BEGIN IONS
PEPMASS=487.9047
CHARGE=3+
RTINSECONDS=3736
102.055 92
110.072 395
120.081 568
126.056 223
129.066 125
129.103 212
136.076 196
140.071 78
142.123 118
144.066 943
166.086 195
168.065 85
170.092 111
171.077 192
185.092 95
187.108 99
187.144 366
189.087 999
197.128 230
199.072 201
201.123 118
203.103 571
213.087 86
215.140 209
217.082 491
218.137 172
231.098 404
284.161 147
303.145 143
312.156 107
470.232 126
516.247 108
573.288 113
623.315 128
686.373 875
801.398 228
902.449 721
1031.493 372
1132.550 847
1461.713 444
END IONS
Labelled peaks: 102.055 is imm. E; 110.072 is imm. H; 120.081 is imm. F; 166.086 is y1; 187.144 is TI-CO internal; 189.087 is a2; 197.128 is TI-H2O internal; 199.072 is b2-H2O; 203.103 is TE-CO internal; 213.087 is TE-H2O internal; 215.140 is TI internal; 217.082 is b2; 231.098 is TE internal; 303.145 is y2; 312.156 is b3-H2O; 516.247 is y8++; 573.288 is y4; 623.315 is y10++; 686.373 is y5; 801.398 is y6; 902.449 is y7; 1031.493 is y8; 1132.550 is y9
Best match: DTITETDLRNHF
Probability correct: 0.99
Mods: none
Share of listed intensity explained: 71%
From protein: Pre-mRNA-splicing factor RBM22 (RBM22, Q9NW64)
Position in protein: 241-252
Protein's organism: Homo sapiens
Precursor neutral mass: 1460.692 Da

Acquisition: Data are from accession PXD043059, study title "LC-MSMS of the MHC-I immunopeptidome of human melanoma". In terms of species, the sample is from Homo sapiens. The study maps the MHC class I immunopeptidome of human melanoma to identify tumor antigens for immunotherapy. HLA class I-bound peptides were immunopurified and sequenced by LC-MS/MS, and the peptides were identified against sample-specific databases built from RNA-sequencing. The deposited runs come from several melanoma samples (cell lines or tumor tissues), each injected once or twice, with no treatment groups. Recorded for this sample: extract: MHC class I immunoprecipitated peptides. The peptides went into the measurement without being digested by a protease. MS instrument: orbitrap.